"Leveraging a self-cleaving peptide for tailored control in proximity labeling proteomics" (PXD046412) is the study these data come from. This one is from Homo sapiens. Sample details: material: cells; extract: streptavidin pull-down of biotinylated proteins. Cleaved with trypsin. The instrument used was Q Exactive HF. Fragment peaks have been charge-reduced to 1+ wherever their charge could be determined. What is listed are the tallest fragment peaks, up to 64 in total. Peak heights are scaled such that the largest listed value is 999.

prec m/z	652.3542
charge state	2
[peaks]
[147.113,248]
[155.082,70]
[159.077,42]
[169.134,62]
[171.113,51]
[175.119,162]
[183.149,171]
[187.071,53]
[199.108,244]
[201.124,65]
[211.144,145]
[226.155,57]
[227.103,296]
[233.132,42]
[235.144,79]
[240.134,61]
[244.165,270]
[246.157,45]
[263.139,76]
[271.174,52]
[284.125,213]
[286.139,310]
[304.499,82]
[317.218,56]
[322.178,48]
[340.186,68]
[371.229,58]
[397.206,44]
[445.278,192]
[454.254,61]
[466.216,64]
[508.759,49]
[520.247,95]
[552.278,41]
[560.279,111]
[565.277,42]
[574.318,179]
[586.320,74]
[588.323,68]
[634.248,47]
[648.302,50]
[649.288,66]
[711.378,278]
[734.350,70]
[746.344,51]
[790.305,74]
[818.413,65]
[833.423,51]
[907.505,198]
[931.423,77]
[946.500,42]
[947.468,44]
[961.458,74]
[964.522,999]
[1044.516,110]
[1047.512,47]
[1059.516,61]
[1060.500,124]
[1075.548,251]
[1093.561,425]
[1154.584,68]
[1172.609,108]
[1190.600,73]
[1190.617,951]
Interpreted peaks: 147.113 = y1, 317.218 = y3, 445.278 = y5, 574.318 = y6, 711.378 = y7, 907.505 = y9, 454.254 = y9²⁺, 964.522 = y10, 1093.561 = y11, 1190.617 = y12, 211.144 = b2, 340.186 = b3, 397.206 = b4, 1044.516 = b11, 371.229 = y4-NH3, 946.500 = y10-H2O, 1075.548 = y11-H2O, 1172.609 = y12-H2O, 322.178 = b3-H2O, 183.149 = a2, 155.082 = internal GP, 159.077 = internal EG-CO, 171.113 = internal GL, 187.071 = internal EG, 199.108 = internal PE-CO, 227.103 = internal PE, 284.125 = internal PEG
Putative peptide: LPEGPVHEGAGLK [confident]
PTMs: none
Calculated monoisotopic mass: 1302.6932 Da
Precursor mass error: +0.5 ppm
Cleavages seen: 10 of 12
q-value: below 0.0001
Protein match: Protein AHNAK2 (AHNAK2, Q8IVF2)
Protein positions: 4366-4378
Precursor neutral mass: 1302.694 Da
Order taken from the database: P5-V6, G9-A10